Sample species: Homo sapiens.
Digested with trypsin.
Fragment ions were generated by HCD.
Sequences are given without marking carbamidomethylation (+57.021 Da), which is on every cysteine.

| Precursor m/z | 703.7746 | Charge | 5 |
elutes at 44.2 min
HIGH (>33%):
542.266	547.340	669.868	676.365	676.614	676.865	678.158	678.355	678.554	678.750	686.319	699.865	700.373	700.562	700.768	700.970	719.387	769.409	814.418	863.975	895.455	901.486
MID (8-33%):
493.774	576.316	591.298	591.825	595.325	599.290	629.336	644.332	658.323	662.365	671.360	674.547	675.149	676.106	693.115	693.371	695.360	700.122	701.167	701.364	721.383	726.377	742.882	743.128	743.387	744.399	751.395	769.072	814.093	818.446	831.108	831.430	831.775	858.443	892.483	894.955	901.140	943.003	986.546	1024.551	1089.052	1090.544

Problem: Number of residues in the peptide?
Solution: The peptide has 33 residues.

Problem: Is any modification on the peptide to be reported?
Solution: The answer is no.

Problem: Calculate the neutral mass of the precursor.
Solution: The expression (m/z − 1.00728) × 5 evaluates to 3513.837 Da.

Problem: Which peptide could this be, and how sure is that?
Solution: {"GNRVDGSKPIWKYETGPGGTSRGKPAVGDMLRK": 0.99}

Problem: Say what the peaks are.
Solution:
493.774: y9^2
542.266: b5
547.340: y4
576.316: y17^3
595.325: y18^3
599.290: b6
658.323: a7
662.365: y5
669.868: b12^2
686.319: b7
700.373: p-NH3^5
701.364: y6-H2O
719.387: y6
726.377: y21^3
742.882: b13-NH3^2
751.395: b13^2
769.072: y22^3
769.409: y22^3 M+1
814.418: b8
818.446: y7
831.108: y23^3
863.975: y17^2
892.483: y18^2
894.955: b16^2
895.455: b16^2 M+1
901.140: y25^3
943.003: y19^2
986.546: y9
1024.551: b10
1089.052: y21^2

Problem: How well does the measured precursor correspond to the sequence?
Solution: Computed m/z 703.7725, giving +2.9 ppm error.

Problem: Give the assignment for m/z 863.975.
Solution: m/z 863.975 is assigned as y17^2, that is, the last 17 residues (PGGTSRGKPAVGDMLRK), charge 2+.